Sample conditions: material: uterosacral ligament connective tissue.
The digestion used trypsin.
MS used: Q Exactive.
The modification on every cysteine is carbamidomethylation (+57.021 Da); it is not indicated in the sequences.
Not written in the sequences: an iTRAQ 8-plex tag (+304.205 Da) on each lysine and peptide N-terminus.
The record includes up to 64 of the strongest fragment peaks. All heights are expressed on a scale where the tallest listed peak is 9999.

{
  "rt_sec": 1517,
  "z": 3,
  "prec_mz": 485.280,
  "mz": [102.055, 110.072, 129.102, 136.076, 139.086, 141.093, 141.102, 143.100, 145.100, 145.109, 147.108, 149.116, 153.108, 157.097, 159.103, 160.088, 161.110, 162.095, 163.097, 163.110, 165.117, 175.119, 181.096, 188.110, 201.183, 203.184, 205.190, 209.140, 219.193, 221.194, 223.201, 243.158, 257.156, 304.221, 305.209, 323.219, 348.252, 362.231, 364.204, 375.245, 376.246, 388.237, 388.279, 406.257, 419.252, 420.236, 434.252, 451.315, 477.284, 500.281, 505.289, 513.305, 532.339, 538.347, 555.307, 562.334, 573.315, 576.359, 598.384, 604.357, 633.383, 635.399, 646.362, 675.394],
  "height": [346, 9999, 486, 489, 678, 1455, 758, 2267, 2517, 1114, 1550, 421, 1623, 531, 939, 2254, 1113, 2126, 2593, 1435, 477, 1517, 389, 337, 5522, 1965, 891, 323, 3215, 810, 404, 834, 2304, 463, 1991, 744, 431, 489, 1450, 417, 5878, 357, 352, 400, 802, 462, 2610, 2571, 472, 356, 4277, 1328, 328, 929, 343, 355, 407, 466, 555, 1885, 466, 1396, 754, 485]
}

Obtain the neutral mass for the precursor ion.
Multiplying (m/z − 1.00728) by 3 gives a neutral mass of 1452.818 Da.

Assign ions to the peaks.
y1 +K 451.315
y2 +F 598.384
b1 +A 376.246
b2 +H 513.305
b2 2+ 257.156
b4 2+ +VD 364.204
a1 348.252
imm. E 102.055
imm. H 110.072
intact tag 305.209

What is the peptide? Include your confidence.
#1 AHVDEFK | 0.95